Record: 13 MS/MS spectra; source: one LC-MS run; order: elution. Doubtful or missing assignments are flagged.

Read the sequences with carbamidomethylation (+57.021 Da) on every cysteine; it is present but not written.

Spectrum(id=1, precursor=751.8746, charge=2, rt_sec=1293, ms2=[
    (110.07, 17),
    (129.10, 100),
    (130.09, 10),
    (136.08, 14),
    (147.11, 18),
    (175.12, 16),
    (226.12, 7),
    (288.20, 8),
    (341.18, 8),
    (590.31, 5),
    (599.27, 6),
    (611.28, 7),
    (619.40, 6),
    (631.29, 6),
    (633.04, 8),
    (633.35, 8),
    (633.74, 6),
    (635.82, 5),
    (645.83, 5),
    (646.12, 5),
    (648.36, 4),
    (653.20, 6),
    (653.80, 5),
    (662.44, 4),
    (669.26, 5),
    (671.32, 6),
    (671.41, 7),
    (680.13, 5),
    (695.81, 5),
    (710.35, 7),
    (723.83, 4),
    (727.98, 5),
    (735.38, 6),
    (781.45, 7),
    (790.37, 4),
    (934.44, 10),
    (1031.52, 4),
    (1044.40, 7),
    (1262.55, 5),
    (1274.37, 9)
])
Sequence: LKDDLQNSNDNVK, 0.90
Mass error: -1.7 ppm; Protein match: Coatomer subunit beta (A0A3Q0KKR9); Location: 25-37
Annotation:
y1-H2O 129.10
y1-NH3 130.09
y1 147.11
y11^2+ 631.29
y7 790.37
y9 1031.52

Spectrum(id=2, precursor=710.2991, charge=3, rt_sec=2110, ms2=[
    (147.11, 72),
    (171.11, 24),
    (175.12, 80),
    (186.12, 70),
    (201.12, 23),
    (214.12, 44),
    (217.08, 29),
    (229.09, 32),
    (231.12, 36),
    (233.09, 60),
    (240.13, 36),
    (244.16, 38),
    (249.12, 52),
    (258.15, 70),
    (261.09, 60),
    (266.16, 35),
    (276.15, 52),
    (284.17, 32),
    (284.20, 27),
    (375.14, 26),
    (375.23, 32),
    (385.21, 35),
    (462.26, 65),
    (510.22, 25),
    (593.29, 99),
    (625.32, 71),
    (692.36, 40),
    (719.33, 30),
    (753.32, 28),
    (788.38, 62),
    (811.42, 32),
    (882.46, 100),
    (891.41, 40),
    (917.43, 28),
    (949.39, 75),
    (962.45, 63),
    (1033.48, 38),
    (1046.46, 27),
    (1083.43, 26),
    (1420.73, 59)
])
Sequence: KHHM(+15.99)MGETDEEYYSVEK, 0.50; else KHHMM(+15.99)GETDEEYYSVEK, 0.45
Positional isomers that this scan does not fully resolve.
Annotation for the leading candidate:
y2-H2O 258.15
b2 266.16
y2 276.15
y3 375.23
b3-H2O 385.21
y4 462.26
y5 625.32
y6 788.38
y7 917.43
y8 1046.46
b9 1083.43

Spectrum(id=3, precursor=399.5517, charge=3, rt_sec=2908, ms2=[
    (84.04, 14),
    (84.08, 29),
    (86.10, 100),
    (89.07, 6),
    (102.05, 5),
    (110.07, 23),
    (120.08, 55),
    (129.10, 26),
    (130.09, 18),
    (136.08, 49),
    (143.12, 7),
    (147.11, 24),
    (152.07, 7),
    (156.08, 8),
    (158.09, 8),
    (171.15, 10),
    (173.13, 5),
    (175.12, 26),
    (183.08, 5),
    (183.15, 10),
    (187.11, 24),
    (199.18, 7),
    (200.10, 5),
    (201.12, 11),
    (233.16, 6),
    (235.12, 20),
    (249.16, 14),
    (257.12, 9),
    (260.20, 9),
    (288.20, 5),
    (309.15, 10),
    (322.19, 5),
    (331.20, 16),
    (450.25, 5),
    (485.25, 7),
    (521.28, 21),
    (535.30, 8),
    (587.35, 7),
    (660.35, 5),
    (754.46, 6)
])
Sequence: AQQDPHFLLK, 0.90
Mass error: -1.4 ppm; Protein match: Expressed conserved protein (G4LX32); Location: 148-157
Annotation:
Imm-Q-NH3 84.04
Imm-K-NH3 84.08
Imm-L/I 86.10
Imm-H 110.07
Imm-F 120.08
y1-H2O 129.10
y1-NH3 130.09
y1 147.11
b2-NH3 183.08
b2 200.10
y2 260.20
y6 754.46

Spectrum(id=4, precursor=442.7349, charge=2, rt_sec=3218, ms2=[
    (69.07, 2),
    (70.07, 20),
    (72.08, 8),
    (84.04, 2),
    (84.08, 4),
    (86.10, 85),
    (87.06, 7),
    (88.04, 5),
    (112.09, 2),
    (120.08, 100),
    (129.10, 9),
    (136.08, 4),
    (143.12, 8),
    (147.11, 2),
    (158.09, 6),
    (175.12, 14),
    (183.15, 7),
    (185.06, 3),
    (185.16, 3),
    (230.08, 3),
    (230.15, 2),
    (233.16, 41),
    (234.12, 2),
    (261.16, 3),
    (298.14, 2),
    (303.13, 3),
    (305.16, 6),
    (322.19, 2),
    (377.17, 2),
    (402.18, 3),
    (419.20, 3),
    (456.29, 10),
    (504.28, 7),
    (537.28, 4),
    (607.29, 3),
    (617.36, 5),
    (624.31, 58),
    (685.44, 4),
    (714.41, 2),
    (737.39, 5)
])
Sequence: FISTNFR, 0.99
Mass error: +0.1 ppm; Protein match: Transforming growth factor-beta-induced protein ig-h3 (A0A3Q0KT37); Location: 533-539
Annotation:
Imm-L/I 86.10
Imm-N 87.06
Imm-R-NH3 112.09
Imm-F 120.08
y1-NH3 158.09
y1 175.12
a2 233.16
b2 261.16
int STN 303.13
y2-NH3 305.16
y2 322.19
y3-NH3 419.20
y4 537.28
y5-NH3 607.29
y5 624.31
y6 737.39

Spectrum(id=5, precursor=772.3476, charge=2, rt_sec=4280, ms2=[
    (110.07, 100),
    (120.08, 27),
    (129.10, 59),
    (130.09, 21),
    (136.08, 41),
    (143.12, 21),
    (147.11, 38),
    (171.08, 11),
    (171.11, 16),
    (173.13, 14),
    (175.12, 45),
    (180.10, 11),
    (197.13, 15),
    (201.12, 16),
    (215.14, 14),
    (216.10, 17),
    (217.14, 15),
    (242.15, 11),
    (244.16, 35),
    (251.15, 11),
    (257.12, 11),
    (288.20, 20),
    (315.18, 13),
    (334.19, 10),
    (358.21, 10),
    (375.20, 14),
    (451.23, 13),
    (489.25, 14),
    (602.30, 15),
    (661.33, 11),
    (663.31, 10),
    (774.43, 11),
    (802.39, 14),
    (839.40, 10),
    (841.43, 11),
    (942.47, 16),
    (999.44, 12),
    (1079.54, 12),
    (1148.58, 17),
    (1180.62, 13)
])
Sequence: NTDTICEEYGITK, 0.90
Mass error: -4.2 ppm; Protein match: EKC/KEOPS complex subunit CGI121 (A0A5K4F1A2); Location: 161-173
Annotation:
y1-H2O 129.10
y1-NH3 130.09
Imm-Y 136.08
y1 147.11
b2 216.10
y7 839.40
y8 999.44

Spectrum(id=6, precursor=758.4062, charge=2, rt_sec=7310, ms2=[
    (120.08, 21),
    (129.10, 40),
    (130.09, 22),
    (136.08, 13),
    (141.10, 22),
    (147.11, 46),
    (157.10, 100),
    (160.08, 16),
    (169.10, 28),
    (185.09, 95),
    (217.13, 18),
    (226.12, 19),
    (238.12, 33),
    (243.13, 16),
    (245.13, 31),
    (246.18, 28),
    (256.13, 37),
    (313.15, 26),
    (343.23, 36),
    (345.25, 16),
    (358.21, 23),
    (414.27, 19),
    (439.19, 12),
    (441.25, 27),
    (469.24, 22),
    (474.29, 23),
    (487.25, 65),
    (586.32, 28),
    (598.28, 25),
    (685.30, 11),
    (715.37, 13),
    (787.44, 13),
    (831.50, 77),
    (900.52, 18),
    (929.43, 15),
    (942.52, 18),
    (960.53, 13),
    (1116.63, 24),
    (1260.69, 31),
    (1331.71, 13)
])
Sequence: SPAGSGVEPFLEVVK, 0.99
Mass error: -0.1 ppm; Protein match: Short chain dehydrogenase,putative (A0A3Q0KIE2); Location: 78-92
Annotation:
Imm-F 120.08
y1-H2O 129.10
y1-NH3 130.09
int PA-CO 141.10
y1 147.11
a2 157.10
int PA 169.10
b2 185.09
int PF-CO 217.13
int PAG 226.12
b3-H2O 238.12
int LE 243.13
int PF 245.13
y2 246.18
b3 256.13
b4 313.15
y3 345.25
int PFL 358.21
b6-H2O 439.19
y4 474.29
int EPFL 487.25
int PFLEV 586.32
y7 831.50
b10 929.43
y8-H2O 942.52
y10 1116.63
y12 1260.69
y13 1331.71

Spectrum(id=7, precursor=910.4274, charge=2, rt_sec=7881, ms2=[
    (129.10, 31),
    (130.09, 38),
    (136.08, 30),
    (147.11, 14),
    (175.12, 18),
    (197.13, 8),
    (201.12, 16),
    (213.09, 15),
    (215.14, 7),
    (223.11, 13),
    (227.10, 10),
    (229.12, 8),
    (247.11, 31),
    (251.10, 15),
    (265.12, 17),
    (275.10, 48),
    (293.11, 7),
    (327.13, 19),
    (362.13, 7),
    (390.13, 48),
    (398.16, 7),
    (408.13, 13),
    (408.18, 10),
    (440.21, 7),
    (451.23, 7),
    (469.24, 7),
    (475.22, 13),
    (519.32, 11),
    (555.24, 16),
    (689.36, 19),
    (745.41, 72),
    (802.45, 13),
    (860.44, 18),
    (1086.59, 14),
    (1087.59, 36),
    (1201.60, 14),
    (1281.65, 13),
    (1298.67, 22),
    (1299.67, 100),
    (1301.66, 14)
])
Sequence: EYDIPDNIDPESLTAK, 0.90
Mass error: -6.6 ppm; Protein match: SHSP domain-containing protein (A0A3Q0KMU8); Location: 394-409
Annotation:
y1-H2O 129.10
y1-NH3 130.09
Imm-Y 136.08
y1 147.11
int LT-H2O 197.13
y2-NH3 201.12
int PD 213.09
int LT 215.14
int PE 227.10
int DI 229.12
a2 265.12
b2-H2O 275.10
b2 293.11
int PDN 327.13
b3-H2O 390.13
int IPDN 440.21
y5 519.32
int PDNID 555.24
y7 745.41
y8 860.44

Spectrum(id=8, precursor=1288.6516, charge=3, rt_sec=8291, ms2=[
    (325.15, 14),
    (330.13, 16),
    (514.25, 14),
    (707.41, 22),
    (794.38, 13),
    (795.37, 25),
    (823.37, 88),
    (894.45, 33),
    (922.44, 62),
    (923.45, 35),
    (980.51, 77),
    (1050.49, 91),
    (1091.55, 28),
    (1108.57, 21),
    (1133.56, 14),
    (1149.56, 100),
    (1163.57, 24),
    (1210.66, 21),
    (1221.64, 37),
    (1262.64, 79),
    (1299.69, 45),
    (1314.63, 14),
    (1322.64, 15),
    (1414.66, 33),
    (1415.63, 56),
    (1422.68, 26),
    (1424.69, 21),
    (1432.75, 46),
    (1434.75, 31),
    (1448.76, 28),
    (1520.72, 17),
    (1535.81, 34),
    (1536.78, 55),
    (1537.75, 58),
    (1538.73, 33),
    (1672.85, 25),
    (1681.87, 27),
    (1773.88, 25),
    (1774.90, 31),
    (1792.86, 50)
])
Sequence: AGQVESNHVQVLCNPSASVITHSNLLQGSEGYNLIK, 0.90
Mass error: +1.5 ppm; Protein match: Putative titin (G4V6G9); Location: 511-546
Annotation:
y6 707.41
a8 795.37
b8 823.37
a9 894.45
b9 922.44
y9 980.51
b10 1050.49
y10-NH3 1091.55
y10 1108.57
b11 1149.56
y11 1221.64
b12 1262.64
b13 1422.68
y13 1448.76
y14 1535.81
y15 1672.85
y31-NH3^2+ 1681.87
y16 1773.88
y16 iso1 1774.90

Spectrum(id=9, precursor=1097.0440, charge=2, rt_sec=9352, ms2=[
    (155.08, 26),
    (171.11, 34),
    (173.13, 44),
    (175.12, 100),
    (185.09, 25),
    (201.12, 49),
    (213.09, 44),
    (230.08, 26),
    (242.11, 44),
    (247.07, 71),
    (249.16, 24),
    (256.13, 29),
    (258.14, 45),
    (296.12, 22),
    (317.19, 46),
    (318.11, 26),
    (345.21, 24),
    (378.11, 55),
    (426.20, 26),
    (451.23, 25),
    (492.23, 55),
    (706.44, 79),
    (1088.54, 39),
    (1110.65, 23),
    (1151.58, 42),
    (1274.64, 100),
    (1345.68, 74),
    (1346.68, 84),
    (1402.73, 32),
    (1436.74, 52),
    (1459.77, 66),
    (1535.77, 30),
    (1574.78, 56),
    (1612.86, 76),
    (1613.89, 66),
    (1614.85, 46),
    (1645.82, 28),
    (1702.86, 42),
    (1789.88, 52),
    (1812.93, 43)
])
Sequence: TVSGPDTVGDLGFTQLISEEK, 0.90
Mass error: -5.2 ppm
Annotation:
a2 173.13
b2 201.12
y2-H2O 258.14
y4 492.23
precursor-NH3^2+ 1088.54
y10 1151.58
y13 1436.74
y14 1535.77

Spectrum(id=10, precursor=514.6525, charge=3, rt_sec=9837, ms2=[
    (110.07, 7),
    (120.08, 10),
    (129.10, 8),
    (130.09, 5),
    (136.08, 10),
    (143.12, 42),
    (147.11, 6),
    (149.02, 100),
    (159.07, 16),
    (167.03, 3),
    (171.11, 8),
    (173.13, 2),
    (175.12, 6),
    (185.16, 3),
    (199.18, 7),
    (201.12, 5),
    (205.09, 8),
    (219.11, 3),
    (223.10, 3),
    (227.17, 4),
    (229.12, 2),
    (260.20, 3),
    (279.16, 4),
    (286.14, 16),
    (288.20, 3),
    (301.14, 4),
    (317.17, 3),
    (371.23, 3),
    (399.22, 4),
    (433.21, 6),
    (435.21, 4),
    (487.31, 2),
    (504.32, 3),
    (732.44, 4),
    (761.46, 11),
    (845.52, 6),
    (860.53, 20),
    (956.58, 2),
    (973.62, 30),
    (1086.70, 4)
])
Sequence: GLGDLILVTRPFLK, 0.99
Mass error: +1.0 ppm; Protein match: 26S proteasome subunit S9, putative (A0A3Q0KGQ2); Location: 58-71
Annotation:
Imm-F 120.08
y1-H2O 129.10
y1-NH3 130.09
a2 143.12
y1 147.11
b2 171.11
y2 260.20
int LGD 286.14
int LGDL 399.22
y8^2+ 487.31
y4 504.32
y6 761.46
y7 860.53
y8-NH3 956.58
y8 973.62
y9 1086.70

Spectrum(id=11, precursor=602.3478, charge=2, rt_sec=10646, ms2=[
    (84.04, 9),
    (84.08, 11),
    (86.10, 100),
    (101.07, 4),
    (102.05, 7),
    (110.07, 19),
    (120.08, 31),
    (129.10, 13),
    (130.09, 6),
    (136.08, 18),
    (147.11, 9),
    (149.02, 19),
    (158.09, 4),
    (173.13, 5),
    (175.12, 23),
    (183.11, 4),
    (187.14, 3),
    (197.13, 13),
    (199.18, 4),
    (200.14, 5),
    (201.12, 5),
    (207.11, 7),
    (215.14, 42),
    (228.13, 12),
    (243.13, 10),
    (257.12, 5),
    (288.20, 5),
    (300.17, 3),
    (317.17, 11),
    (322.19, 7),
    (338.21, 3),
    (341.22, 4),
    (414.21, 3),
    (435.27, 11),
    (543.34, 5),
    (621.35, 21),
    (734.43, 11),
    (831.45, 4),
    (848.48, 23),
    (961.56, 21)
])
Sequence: EILNLWLFR, 0.99
Mass error: -0.1 ppm; Protein match: non-specific serine/threonine protein kinase (A0A3G6V9T0); Location: 68-76
Annotation:
Imm-E-H2O 84.04
Imm-L/I 86.10
a1 102.05
Imm-F 120.08
y1-NH3 158.09
y1 175.12
int LN-CO 200.14
a2 215.14
int LN 228.13
b2 243.13
int LW 300.17
y2 322.19
b3-H2O 338.21
int ILN 341.22
int NLW 414.21
y3 435.27
y4 621.35
y5 734.43
y6-NH3 831.45
y6 848.48
y7 961.56

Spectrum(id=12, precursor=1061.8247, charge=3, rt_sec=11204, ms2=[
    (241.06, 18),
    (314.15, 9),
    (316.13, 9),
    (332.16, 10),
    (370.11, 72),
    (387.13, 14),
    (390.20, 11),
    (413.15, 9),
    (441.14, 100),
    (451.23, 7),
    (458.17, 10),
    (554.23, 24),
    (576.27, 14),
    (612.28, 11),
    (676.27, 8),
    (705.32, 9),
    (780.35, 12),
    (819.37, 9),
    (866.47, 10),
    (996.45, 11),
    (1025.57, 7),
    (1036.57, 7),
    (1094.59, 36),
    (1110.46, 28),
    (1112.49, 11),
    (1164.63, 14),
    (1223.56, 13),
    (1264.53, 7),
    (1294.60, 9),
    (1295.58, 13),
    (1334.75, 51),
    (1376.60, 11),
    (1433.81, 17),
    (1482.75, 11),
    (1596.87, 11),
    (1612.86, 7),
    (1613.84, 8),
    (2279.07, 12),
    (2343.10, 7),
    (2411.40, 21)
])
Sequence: ALHAEEESENLAGELTILEDEANEWNEK, 0.90
Mass error: -0.2 ppm; Protein match: Tropomyosin, putative (G4M1N6); Location: 200-227
Annotation:
y3 390.20
int LHAE 451.23
y4 576.27
b11^2+ 612.28
y5 705.32
b7 780.35
y6 819.37
b10 1110.46
b11 1223.56
b12 1294.60
b24-H2O^2+ 1295.58
y11 1376.60

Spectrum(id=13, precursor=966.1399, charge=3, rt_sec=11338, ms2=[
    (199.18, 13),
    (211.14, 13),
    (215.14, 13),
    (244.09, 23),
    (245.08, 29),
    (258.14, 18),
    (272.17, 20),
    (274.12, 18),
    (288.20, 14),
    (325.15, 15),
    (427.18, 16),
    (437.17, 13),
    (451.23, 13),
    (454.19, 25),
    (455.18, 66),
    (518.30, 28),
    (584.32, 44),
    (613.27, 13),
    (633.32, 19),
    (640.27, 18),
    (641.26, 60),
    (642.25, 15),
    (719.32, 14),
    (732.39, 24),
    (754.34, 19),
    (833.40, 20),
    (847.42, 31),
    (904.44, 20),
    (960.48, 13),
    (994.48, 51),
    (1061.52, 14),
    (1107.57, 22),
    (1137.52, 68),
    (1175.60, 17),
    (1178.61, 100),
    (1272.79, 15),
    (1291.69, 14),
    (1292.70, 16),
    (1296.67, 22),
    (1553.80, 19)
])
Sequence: DSSLQSDKAKEAFEVADDLLSSTNVAR, 0.55
Annotation:
precursor-NH3^3+ 960.48

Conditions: Source organism: Schistosoma mansoni. Recorded for this sample: material: male posterior third (back end); time: adult, 45 days after mouse infection; sex: male. enzyme=trypsin.